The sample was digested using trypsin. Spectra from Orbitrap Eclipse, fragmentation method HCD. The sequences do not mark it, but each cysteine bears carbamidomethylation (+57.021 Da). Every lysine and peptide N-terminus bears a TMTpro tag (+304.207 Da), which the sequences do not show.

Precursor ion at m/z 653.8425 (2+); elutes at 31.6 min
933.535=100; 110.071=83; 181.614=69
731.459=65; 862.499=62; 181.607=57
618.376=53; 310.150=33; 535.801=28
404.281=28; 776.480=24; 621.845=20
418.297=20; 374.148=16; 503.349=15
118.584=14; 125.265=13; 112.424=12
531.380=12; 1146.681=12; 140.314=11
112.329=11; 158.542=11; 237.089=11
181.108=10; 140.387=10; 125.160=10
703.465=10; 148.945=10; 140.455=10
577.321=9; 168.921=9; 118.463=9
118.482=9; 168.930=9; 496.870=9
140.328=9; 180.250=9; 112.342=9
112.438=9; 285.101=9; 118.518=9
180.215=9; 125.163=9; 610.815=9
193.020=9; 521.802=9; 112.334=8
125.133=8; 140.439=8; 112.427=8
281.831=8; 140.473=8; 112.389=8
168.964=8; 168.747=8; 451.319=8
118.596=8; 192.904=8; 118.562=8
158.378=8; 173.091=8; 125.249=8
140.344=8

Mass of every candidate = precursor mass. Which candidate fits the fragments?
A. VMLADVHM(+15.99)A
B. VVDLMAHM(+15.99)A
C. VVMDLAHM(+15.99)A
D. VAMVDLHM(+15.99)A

Choice B, VVDLMAHM(+15.99)A. The matched b and y ions number 5 for A, 9 for B, 7 for C and 5 for D.

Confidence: firm, 99%
Labelled peaks: {"237.089": "y2", "374.148": "y3", "404.281": "b1", "503.349": "b2", "618.376": "b3", "731.459": "b4", "862.499": "b5", "933.535": "b6", "535.801": "b7^2+", "173.091": "y2-CH4SO", "310.150": "y3-CH4SO", "703.465": "a4", "621.845": "p-CH4SO^2+", "285.101": "int HM(+15.99)", "110.071": "imm H"}